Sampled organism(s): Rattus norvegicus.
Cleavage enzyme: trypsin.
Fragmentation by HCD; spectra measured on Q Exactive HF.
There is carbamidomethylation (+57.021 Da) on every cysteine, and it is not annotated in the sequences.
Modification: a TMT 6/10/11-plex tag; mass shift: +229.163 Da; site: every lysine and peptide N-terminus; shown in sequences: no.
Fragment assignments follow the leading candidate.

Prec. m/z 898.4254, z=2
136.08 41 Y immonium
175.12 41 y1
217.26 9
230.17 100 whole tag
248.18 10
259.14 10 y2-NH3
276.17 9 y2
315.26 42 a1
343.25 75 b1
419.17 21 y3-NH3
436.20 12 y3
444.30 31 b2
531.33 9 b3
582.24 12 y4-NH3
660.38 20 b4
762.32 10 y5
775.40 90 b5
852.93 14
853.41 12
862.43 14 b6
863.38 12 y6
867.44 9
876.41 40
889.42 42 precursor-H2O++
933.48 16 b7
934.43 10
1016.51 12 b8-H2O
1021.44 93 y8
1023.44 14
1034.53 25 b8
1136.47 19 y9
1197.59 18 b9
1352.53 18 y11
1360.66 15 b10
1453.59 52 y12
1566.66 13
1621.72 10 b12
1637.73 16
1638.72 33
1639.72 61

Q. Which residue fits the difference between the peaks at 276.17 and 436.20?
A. The observed gap, 160.03, agrees with the residue mass of cysteine (C) with carbamidomethylation, 160.03.

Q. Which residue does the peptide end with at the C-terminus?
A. Arginine, written R.

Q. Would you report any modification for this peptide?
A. No, none to report.

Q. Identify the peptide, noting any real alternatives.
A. {"LTSEDSATYYCTR": "99%"}